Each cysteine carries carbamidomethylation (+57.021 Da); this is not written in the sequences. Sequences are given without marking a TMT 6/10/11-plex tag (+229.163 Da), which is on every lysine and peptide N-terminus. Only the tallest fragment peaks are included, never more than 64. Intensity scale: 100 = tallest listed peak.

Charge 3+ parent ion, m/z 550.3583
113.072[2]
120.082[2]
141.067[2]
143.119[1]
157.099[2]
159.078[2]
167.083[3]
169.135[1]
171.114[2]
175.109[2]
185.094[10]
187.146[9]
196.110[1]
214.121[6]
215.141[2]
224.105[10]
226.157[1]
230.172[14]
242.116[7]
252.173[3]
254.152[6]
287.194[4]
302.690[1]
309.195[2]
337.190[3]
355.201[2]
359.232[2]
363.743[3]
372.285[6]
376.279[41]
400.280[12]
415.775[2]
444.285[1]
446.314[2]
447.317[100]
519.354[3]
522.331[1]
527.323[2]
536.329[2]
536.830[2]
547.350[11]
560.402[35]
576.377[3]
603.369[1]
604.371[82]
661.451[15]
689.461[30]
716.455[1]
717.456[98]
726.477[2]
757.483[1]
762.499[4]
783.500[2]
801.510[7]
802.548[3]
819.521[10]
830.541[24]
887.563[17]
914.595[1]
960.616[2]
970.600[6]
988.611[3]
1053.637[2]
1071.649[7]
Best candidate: GLFGLLGTTLAK
Confidence: 0.99
Not ruled out: -
Mods: only the fixed ones; Monoisotopic mass: 1648.0329 Da; Precursor mass error: +12.2 ppm; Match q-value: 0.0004; From protein: RNA-binding protein KhpB (khpB, B8G0L4); Protein positions: 41-52; Species: Desulfitobacterium hafniense; Residues whose order the peaks leave open: none
Fragment matches: 120.082 = Imm-F, 141.067 = int. GT-H2O, 143.119 = int. GL-CO, 159.078 = int. GT, 171.114 = int. GL, 187.146 = int. TL-CO, 215.141 = int. TL, 230.172 = cleaved tag, 287.194 = b1, 372.285 = a2, 376.279 = y1, 400.280 = b2, 447.317 = y2, 519.354 = a3, 547.350 = b3, 560.402 = y3, 576.377 = a4, 604.371 = b4, 661.451 = y4, 689.461 = a5, 717.456 = b5, 762.499 = y5, 801.510 = y6-H2O, 802.548 = a6, 819.521 = y6, 830.541 = b6, 887.563 = b7, 914.595 = y7-H2O, 960.616 = a8, 970.600 = b8-H2O, 988.611 = b8, 1071.649 = b9-H2O

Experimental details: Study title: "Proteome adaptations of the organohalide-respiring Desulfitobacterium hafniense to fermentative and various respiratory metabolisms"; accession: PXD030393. This sample is of Desulfitobacterium hafniense DCB-2 origin. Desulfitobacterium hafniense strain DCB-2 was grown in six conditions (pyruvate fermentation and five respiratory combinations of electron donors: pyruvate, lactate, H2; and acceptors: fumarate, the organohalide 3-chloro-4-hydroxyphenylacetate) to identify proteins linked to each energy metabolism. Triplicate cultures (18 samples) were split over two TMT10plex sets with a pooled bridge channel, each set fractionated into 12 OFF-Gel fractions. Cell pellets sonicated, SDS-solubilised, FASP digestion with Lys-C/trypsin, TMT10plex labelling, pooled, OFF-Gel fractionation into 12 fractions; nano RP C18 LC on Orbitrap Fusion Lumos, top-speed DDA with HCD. Cleaved with trypsin. The mass spectrometer used was Orbitrap Fusion Lumos, with HCD as the fragmentation method.